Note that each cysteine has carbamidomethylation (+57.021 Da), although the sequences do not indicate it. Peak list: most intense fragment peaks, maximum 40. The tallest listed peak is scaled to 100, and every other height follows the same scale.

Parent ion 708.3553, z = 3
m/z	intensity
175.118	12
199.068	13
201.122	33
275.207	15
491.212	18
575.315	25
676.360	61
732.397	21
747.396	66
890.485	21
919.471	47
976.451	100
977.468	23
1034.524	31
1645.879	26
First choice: KIFDDLEDIDTAATEGNKK, probable, 90%
Mods: none
Elemental formula: C91H147N23O35
Mass error: +0.5 ppm
Explained intensity: 75%
Peak identities:
* 275.207 = y2
* 491.212 = internal IFDD
* 575.315 = y5
* 676.360 = y6
* 732.397 = b6
* 747.396 = y7
* 919.471 = y9
* 976.451 = b8
* 1034.524 = y10

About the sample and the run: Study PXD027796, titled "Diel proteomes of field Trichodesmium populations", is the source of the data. Sample conditions: organism: Trichodesmium; material: colonies of mixed morphology; setting: open ocean surface, subtropical Atlantic; extract: SDS protein extract, tryptic digest. Proteins were subjected to digestion with trypsin. Which instrument? Q Exactive HF.